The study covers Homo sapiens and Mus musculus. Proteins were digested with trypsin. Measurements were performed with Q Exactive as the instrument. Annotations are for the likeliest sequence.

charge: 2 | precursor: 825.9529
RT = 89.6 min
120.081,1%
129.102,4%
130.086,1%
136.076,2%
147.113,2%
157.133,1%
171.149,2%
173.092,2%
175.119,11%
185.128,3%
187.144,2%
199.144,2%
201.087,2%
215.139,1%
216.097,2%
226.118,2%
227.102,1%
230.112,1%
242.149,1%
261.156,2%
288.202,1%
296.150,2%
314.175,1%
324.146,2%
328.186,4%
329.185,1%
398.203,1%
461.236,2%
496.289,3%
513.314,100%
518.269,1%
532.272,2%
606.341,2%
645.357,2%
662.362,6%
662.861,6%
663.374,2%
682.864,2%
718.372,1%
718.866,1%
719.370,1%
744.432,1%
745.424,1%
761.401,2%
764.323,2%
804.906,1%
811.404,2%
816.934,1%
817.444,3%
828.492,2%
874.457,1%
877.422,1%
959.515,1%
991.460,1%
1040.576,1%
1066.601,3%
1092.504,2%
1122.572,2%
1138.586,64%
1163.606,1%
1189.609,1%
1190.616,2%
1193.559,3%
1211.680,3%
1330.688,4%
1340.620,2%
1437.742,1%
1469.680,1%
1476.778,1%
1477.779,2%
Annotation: none
Sequences that fit: unknown